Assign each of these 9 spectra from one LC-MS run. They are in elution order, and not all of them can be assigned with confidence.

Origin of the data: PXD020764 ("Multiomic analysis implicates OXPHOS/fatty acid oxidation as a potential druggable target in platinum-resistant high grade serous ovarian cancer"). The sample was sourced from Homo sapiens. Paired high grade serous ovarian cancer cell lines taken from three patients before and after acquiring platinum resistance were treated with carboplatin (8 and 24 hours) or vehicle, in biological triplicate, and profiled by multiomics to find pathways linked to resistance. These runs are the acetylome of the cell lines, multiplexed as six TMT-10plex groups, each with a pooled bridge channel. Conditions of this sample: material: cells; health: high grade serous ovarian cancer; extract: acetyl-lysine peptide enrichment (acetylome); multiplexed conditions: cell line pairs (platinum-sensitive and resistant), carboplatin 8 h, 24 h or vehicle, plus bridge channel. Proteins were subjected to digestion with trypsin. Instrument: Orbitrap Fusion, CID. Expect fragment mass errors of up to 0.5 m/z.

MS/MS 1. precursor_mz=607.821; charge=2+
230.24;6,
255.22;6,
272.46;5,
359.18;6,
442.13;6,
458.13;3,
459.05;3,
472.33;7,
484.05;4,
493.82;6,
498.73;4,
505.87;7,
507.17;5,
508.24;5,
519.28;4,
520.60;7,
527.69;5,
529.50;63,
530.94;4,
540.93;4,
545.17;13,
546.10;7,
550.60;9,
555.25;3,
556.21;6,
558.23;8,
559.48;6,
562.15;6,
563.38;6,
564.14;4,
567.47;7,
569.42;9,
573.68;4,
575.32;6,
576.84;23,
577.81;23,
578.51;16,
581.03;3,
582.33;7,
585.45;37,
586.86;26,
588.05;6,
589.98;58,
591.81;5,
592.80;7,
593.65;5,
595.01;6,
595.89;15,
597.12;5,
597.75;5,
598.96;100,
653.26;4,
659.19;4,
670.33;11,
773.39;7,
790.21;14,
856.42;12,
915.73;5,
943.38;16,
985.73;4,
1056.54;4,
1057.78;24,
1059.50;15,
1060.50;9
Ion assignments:
| m/z | ion |
|---|---|
| 442.13 | y3 +K(+42.01)PR |
| 556.21 | y4 +N |
| 670.33 | y5 +N |
| 856.42 | y7 +GE |
| 359.18 | b1 +(+229.16)-E |
| 545.17 | b3 +GE |
| 659.19 | b4 +N |
| 773.39 | b5 +N |
| 943.38 | b6 +K(+42.01) |
| 653.26 | y5-NH3 |
| 598.96 | p-H2O++ |
Plausible peptides:
- (+229.16)-EGENNK(+42.01)PR (more likely than not)

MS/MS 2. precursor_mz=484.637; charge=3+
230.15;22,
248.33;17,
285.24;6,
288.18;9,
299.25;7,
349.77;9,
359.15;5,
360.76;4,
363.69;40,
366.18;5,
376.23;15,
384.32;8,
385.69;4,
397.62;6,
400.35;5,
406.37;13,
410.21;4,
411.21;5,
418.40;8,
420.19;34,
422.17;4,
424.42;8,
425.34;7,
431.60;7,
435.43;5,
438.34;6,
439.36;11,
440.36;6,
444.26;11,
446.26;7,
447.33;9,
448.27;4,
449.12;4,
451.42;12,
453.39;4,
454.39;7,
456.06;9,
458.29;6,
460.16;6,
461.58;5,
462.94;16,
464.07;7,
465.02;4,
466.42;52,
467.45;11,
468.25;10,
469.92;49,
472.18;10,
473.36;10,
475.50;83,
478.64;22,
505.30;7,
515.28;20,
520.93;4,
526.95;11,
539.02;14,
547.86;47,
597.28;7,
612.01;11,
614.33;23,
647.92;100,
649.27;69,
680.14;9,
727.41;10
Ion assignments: nothing assigned
Plausible peptides: no confident match

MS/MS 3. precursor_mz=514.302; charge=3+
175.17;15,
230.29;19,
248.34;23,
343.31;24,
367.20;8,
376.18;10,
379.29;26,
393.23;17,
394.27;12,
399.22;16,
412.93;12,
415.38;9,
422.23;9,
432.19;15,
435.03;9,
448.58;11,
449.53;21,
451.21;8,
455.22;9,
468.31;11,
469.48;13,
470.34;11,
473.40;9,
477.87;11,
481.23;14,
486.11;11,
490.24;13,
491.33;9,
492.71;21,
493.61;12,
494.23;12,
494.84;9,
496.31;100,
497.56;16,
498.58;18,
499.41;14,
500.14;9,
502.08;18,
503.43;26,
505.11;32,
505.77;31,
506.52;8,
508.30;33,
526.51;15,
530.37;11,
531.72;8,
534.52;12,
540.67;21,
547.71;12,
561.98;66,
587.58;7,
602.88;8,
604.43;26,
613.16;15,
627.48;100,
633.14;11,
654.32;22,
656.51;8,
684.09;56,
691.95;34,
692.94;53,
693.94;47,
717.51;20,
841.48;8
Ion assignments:
| m/z | ion |
|---|---|
| 175.17 | y1 +R |
| 490.24 | y4 +AML |
| 604.43 | y5 +N |
| 717.51 | y6 +L |
| 654.32 | b4 |
| 412.93 | b5++ +K(+42.01) |
| 469.48 | b6++ +L |
| 526.51 | b7++ +N |
| 561.98 | b8++ +A |
| 627.48 | b9++ +M |
| 684.09 | b10++ +L |
| 508.30 | p-H2O+++ |
Plausible peptides:
- (+229.16)-NRGPK(+42.01)LNAMLR (highly likely)
PTMs: a TMT 6/10/11-plex tag on the N-terminus and acetylation on K5
Share of listed intensity explained: 30%
Backbone bonds with an ion: 7 of 10

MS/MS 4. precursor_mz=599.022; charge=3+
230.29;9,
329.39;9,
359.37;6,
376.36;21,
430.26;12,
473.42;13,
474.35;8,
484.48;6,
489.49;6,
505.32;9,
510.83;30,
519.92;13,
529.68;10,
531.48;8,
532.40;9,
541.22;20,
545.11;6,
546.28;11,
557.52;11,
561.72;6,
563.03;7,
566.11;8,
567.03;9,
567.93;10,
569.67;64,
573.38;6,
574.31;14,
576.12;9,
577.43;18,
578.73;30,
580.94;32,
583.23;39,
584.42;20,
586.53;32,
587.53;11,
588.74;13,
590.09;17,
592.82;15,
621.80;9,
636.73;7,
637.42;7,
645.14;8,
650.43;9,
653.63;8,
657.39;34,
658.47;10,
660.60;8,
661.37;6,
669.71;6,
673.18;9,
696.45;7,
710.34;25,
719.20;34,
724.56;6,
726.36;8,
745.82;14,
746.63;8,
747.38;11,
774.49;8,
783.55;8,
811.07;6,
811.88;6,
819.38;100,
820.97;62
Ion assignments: nothing assigned
Plausible peptides: unknown

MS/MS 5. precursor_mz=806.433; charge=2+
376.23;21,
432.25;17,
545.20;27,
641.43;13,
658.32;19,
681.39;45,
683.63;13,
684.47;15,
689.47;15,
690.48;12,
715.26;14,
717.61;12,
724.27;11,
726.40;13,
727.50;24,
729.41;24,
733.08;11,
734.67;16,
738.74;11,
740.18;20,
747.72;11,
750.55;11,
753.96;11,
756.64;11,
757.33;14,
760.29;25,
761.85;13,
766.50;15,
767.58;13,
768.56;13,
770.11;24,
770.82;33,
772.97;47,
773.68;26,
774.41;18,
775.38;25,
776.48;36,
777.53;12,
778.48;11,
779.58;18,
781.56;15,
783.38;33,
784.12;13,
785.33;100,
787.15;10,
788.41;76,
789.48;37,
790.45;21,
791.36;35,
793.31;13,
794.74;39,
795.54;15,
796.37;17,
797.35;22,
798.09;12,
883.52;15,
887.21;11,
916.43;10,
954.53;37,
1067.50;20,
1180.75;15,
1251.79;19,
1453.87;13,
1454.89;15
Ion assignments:
| m/z | ion |
|---|---|
| 796.37 | y6 |
| 883.52 | y7 +S |
| 954.53 | y8 +A |
| 1067.50 | y9 +L |
| 1180.75 | y10 +L |
| 1251.79 | y11 +A |
| 432.25 | b2 +(+229.16)-MA |
| 545.20 | b3 +L |
| 658.32 | b4 +L |
| 729.41 | b5 +A |
| 797.35 | p-H2O++ |
Plausible peptides:
- (+229.16)-MALLASNSC(+57.02)FIR (more likely than not)

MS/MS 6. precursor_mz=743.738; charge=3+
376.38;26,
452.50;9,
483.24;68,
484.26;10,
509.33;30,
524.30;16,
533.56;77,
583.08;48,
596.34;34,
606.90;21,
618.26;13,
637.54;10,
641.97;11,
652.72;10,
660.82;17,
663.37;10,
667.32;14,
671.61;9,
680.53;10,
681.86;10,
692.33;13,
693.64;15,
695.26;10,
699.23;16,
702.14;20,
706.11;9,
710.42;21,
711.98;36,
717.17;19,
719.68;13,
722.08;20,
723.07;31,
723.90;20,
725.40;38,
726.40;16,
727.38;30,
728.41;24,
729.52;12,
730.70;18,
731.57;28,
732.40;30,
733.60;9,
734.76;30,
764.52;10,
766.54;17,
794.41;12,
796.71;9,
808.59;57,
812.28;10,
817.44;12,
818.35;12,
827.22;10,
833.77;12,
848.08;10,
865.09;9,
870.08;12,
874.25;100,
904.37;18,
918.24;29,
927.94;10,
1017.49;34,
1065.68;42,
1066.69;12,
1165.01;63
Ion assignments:
| m/z | ion |
|---|---|
| 483.24 | y4 |
| 596.34 | y5 +I |
| 766.54 | y6 +K(+42.01) |
| 1065.68 | y9 +PTT |
| 533.56 | y9++ |
| 606.90 | y10++ +F |
| 663.37 | y11++ +L |
| 904.37 | b6 |
| 1017.49 | b7 +L |
| 583.08 | b8++ +F |
| 681.86 | b10++ +PT |
| 732.40 | b11++ +T |
| 817.44 | b12++ +K(+42.01) |
| 874.25 | b13++ +I |
| 808.59 | b12-H2O++ |
| 865.09 | b13-H2O++ |
| 484.26 | y4 M+1 |
| 1066.69 | y9 M+1 |
Plausible peptides:
- (+229.16)-TDTLEDLFPTTK(+42.01)IPNPR (highly likely)
PTMs: a TMT 6/10/11-plex tag on the N-terminus and acetylation on K12
Share of listed intensity explained: 43%
Backbone bonds with an ion: 7 of 16

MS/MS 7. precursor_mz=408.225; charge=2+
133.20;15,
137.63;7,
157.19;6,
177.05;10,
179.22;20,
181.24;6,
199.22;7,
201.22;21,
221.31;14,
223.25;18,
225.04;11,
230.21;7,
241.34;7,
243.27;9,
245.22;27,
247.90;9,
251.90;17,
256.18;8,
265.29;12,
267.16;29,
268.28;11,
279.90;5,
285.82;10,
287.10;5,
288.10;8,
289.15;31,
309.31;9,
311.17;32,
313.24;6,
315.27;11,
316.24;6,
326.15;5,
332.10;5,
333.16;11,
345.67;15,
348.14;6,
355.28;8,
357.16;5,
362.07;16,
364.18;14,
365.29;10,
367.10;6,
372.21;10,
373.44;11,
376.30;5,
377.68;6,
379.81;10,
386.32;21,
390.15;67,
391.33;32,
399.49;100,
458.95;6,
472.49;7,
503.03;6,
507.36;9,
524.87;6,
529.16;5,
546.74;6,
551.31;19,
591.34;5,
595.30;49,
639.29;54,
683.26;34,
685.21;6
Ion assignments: nothing assigned
Plausible peptides: unknown

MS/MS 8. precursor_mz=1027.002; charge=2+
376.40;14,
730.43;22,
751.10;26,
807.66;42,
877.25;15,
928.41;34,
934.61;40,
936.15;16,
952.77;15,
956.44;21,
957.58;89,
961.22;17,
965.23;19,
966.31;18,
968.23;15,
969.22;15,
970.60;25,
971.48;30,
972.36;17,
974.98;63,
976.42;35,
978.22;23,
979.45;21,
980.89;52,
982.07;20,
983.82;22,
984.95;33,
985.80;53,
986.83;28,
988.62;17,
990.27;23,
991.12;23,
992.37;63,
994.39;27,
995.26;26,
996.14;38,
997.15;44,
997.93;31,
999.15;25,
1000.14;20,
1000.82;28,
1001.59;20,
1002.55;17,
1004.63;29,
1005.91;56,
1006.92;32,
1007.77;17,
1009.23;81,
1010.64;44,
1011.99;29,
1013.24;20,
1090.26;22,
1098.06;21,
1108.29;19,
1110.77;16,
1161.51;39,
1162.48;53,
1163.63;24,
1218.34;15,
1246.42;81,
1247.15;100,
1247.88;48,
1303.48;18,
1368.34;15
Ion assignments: nothing assigned
Plausible peptides: not identified

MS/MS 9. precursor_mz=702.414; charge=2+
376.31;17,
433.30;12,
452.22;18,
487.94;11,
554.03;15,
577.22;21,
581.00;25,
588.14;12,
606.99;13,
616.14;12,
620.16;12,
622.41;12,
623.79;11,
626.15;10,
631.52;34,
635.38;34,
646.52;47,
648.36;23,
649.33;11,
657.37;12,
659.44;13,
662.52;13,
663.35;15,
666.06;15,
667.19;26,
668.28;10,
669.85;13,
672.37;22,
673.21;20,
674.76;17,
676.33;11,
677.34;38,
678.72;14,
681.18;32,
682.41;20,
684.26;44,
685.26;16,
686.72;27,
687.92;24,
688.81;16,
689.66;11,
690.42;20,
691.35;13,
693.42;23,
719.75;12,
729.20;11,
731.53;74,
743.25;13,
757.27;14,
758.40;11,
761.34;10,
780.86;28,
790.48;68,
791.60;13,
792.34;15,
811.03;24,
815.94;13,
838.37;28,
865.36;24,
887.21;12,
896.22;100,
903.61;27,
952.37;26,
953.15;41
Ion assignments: nothing assigned
Plausible peptides: unknown